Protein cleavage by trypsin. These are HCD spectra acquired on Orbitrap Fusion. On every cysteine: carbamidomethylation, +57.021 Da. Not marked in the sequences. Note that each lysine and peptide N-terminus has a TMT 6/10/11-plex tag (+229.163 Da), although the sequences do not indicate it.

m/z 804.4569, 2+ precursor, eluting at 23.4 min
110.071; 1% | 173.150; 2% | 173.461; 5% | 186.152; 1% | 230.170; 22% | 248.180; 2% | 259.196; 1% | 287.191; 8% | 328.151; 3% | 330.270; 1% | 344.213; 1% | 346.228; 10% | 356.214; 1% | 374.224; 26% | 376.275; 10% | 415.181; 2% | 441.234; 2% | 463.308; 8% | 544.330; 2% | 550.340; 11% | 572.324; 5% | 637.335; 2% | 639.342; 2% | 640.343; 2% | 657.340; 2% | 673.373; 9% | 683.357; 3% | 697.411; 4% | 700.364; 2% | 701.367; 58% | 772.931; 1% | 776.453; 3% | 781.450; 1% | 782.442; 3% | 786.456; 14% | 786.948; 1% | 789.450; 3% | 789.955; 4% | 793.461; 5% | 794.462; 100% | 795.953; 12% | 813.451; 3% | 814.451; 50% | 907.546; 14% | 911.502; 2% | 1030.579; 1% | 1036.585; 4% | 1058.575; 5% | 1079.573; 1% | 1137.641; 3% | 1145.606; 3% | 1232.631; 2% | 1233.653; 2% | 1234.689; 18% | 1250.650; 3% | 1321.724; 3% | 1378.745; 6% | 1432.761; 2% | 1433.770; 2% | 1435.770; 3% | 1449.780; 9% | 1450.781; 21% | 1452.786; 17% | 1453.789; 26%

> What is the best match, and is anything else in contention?
  GSPTEIPFSSK | confident

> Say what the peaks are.
376.275 y1 +K, 463.308 y2 +S, 550.340 y3 +S, 697.411 y4 +F, 794.462 y5 +P, 907.546 y6 +I, 1036.585 y7 +E, 1137.641 y8 +T, 1234.689 y9 +P, 1321.724 y10 +S, 287.191 b1 +G, 374.224 b2 +S, 572.324 b4 +PT, 701.367 b5 +E, 814.451 b6 +I, 911.502 b7 +P, 1058.575 b8 +F, 1145.606 b9 +S, 1232.631 b10 +S, 776.453 y5-H2O, 356.214 b2-H2O, 683.357 b5-H2O, 259.196 a1, 346.228 a2, 544.330 a4, 673.373 a5, 786.456 a6, 1030.579 a8, 328.151 int(PTE), 415.181 int(SPTE), 441.234 int(PTEI), 230.170 intact tag

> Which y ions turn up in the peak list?
y1, y2, y3, y4, y5, y6, y7, y8, y9 and y10.

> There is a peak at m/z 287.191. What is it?
The ion b1 accounts for m/z 287.191: the first residue (G), charge 1+.